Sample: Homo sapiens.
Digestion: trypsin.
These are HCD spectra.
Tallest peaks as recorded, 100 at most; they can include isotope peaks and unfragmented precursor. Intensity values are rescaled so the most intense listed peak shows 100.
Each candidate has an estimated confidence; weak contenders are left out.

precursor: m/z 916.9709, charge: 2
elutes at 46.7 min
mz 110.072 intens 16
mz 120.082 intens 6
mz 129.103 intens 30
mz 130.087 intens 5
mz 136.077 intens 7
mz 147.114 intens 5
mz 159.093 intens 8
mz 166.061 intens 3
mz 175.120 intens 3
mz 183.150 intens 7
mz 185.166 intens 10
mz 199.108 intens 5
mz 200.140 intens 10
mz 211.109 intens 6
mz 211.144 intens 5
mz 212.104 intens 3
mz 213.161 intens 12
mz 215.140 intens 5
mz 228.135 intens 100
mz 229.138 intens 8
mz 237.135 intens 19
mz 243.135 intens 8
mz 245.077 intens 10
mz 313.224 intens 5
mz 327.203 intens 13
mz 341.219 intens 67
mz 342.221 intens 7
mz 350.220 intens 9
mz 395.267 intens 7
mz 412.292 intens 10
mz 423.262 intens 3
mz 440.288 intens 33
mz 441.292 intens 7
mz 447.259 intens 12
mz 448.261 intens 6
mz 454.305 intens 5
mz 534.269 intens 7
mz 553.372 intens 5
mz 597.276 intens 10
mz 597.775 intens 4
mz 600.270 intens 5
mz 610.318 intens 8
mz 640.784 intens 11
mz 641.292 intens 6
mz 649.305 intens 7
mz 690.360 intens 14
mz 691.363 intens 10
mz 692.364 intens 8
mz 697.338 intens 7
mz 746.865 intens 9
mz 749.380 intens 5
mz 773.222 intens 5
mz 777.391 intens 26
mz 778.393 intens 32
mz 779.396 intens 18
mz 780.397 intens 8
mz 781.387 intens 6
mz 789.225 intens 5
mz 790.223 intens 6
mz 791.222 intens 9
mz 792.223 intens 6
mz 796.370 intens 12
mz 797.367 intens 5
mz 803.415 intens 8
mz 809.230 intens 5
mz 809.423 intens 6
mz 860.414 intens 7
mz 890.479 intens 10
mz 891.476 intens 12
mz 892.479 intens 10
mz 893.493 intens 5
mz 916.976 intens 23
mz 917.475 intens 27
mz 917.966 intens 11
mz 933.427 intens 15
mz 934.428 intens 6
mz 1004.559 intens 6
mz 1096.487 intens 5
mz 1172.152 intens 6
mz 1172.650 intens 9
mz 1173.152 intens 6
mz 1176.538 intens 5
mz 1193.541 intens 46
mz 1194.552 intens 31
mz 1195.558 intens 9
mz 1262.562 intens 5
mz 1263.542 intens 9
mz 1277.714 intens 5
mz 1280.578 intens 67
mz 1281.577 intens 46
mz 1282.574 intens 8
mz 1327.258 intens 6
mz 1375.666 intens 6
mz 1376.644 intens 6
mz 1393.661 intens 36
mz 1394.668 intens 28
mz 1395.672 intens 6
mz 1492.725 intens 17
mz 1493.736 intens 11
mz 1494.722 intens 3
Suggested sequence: LNIVISPYHFDNSWK [secure]
Modified residues: none; Monoisotopic mass: 1831.9257 Da; Error: +0.8 ppm; Matched intensity: 68%; Backbone bonds with an ion: 11 of 14; Protein match: E3 ubiquitin-protein ligase SHPRH (SHPRH, Q149N8); Residues: 99-113
Assigned peaks: 228.135 [b(2)], 341.219 [b(3)], 1280.578 [y(10)], 1193.541 [y(9)], 1281.577 [y(10) iso1], 1393.661 [y(11)], 440.288 [b(4)], 1194.552 [y(9) iso1], 129.103 [y(1)-H2O], 1394.668 [y(11) iso1], 917.475 [parent 2+ iso1], 916.976 [parent 2+], 1492.725 [y(12)], 110.072 [imm H], 933.427 [y(7)], 327.203 [internal NIV], 796.370 [y(6)], 213.161 [internal IV], 1493.736 [y(12) iso1], 640.784 [y(10) 2+], 200.140 [a(2)], 412.292 [a(4)], 185.166 [internal IV-CO], 597.276 [y(9) 2+], 1263.542 [y(10)-NH3], 746.865 [y(12) 2+], 1195.558 [y(9) iso2], 803.415 [y(13) 2+], 1282.574 [y(10) iso2], 159.093 [imm W], 229.138 [b(2) iso1], 697.338 [y(11) 2+], 136.077 [imm Y], 649.305 [y(5)], 342.221 [b(3) iso1], 441.292 [b(4) iso1], 534.269 [y(4)], 1376.644 [y(11)-NH3], 211.109 [b(2)-NH3], 1395.672 [y(11) iso2], 934.428 [y(7) iso1], 120.082 [imm F], 1375.666 [y(11)-H2O], 1262.562 [y(10)-H2O], 147.114 [y(1)], 130.087 [y(1)-NH3], 553.372 [b(5)], 797.367 [y(6) iso1], 1096.487 [y(8)], 313.224 [a(3)], 597.775 [y(9) 2+ iso1], 423.262 [b(4)-NH3]